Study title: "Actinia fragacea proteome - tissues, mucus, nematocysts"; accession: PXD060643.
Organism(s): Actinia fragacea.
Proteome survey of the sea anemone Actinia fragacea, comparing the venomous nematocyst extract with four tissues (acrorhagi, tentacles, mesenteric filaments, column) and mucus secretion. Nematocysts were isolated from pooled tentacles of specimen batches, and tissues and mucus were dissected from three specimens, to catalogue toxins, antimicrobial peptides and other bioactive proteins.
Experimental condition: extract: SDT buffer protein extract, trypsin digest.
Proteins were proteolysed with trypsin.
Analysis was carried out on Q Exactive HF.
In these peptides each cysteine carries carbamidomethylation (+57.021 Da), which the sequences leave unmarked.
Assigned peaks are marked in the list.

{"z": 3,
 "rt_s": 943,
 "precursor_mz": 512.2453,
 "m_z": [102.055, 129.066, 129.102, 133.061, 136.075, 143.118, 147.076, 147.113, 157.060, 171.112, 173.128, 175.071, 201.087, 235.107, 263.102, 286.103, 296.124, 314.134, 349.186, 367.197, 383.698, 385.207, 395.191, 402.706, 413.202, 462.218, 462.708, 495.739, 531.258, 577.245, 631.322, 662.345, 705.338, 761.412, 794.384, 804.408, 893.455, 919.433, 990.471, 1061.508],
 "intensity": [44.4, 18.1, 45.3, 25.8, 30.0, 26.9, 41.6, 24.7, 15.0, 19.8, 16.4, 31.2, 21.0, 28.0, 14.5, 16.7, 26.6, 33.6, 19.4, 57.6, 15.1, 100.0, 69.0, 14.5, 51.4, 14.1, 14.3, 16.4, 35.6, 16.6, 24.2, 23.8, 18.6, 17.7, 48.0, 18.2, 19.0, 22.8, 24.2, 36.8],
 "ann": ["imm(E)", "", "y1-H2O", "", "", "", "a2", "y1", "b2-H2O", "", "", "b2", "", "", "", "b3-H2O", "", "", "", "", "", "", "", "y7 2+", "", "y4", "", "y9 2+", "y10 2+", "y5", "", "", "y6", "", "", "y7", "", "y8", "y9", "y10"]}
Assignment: SSEAVAADVKDEGEK
Confidence: firm, 99%
Modified residues: none; Chemical formula: C62H103N17O28; Calculated monoisotopic mass: 1533.7158 Da; Mass error: -1.2 ppm; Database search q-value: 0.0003; From protein: Claspin-like (LOC116292010, A0A6P8HR02); Protein positions: 190-204; Neutral mass: 1533.714 Da; Residues the ladder does not order: E3-V5, E12-E14